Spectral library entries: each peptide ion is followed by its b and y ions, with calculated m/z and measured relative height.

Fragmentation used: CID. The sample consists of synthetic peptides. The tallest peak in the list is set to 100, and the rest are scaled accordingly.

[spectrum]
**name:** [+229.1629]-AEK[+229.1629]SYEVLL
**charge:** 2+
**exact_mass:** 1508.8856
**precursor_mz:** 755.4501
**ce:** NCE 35
301.207,1% = b1
430.250,3% = b2
437.774,2% = b4++
519.305,7% = b5++
583.827,98% = b6++
633.361,100% = b7++
689.903,84% = b8++
723.392,1% = y6
787.508,1% = b3
1037.603,2% = b5
1080.650,4% = y7
1166.646,3% = b6
1209.693,2% = y8
1265.714,2% = b7

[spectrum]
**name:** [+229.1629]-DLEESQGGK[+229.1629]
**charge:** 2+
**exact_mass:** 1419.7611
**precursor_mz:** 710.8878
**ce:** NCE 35
345.197,81% = b1
353.208,1% = y5++
376.276,30% = y1
433.297,23% = y2
458.281,33% = b2
490.319,64% = y3
587.324,100% = b3
618.377,32% = y4
705.409,88% = y5
716.366,28% = b4
803.398,28% = b5
834.452,83% = y6
931.457,40% = b6
963.494,43% = y7
988.478,27% = b7
1045.500,14% = b8
1076.578,76% = y8

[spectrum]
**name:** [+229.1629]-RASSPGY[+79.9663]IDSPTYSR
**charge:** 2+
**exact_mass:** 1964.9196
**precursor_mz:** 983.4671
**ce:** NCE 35
386.271,5% = b1
425.214,1% = y3
457.308,2% = b2
526.262,3% = y4
544.340,3% = b3
623.315,9% = y5
631.372,5% = b4
710.347,100% = y6
711.800,44% = y12++
728.425,3% = b5
790.835,4% = y14++
825.374,4% = y7
896.411,3% = b14++
938.458,4% = y8
1028.476,3% = b7
1141.560,4% = b8
1238.509,10% = y10
1256.587,78% = b9
1335.562,9% = y11
1343.619,2% = b10
1422.594,2% = y12
1509.626,2% = y13
1580.663,3% = y14

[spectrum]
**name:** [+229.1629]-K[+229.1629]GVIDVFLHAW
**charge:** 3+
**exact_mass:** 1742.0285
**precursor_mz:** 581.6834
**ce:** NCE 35
205.097,2% = y1
276.134,3% = y2
372.263,1% = b3++
413.193,3% = y3
486.318,16% = b5++
535.852,6% = b6++
609.387,39% = b7++
665.929,100% = b8++
734.458,16% = b9++
769.977,2% = b10++
772.414,2% = y6

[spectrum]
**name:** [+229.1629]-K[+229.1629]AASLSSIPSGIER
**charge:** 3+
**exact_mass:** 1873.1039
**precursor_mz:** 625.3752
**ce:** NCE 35
294.218,5% = b1++
304.162,1% = y2
329.680,14% = y6++
365.255,21% = b3++
408.771,38% = b4++
465.313,33% = b5++
474.267,5% = y4
508.829,48% = b6++
529.796,3% = y10++
552.345,52% = b7++
561.299,8% = y5
587.428,3% = b1
608.887,24% = b8++
657.413,1% = b9++
658.465,100% = b2
700.929,3% = b10++
729.502,14% = b3
771.436,10% = y7
785.982,8% = b12++
816.534,3% = b4
850.503,19% = b13++
858.468,52% = y8
929.618,3% = b5
945.500,21% = y9
1016.650,1% = b6
1058.584,6% = y10
1103.682,5% = b7
1145.616,8% = y11
1216.767,10% = b8
1287.690,2% = y13

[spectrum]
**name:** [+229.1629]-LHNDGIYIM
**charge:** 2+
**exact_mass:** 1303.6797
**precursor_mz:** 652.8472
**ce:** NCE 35
263.142,2% = y2
343.254,1% = b1
383.706,4% = b5++
426.206,9% = y3
440.248,23% = b6++
480.313,1% = b2
521.780,100% = b7++
539.290,2% = y4
578.322,47% = b8++
594.356,1% = b3
709.383,2% = b4
766.405,1% = b5
879.489,16% = b6
1042.552,9% = b7